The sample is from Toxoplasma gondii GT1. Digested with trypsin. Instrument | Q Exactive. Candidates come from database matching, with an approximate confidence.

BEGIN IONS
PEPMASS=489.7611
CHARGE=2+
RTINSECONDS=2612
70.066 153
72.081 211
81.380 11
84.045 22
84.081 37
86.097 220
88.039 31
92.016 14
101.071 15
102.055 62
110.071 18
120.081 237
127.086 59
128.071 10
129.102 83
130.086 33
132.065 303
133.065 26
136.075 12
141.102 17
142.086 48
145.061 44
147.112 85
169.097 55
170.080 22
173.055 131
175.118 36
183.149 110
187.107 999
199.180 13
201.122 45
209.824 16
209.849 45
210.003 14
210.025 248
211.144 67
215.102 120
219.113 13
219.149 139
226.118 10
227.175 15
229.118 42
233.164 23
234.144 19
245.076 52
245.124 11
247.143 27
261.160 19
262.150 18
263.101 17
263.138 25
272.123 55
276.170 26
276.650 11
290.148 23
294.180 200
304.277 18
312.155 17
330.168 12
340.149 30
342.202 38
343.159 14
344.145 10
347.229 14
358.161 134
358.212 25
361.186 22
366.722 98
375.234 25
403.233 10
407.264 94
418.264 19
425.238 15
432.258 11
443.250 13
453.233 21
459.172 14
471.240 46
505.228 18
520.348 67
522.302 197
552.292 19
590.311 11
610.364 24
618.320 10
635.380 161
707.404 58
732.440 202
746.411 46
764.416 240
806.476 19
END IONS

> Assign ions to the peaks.
147.112,y1
294.180,y2
407.264,y3
520.348,y4
635.380,y5
764.416,y6
215.102,b2
344.145,b3
459.172,b4
129.102,y1-H2O
130.086,y1-NH3
276.170,y2-H2O
746.411,y6-H2O
88.039,a1
187.107,a2
199.180,IL-CO internal
201.122,VE-CO internal
227.175,IL internal
229.118,VE internal
233.164,LF-CO internal
245.076,ED internal
261.160,LF internal
340.149,EDI-H2O internal
342.202,DIL internal
358.161,EDI internal
72.081,imm V
84.045,imm E-H2O
84.081,imm K-NH3
86.097,imm L/I
102.055,imm E
120.081,imm F

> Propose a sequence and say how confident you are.
DVEDILFK
Match confidence: 0.99

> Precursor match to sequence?
A theoretical m/z of 489.7608 puts the error at +0.7 ppm.

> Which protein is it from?
RNA recognition motif-containing protein (TGGT1_209850, S7UJA3), residues 238 to 245.

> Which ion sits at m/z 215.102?
You are looking at b2 at m/z 215.102, which corresponds to the first 2 residues (DV), charge 1+.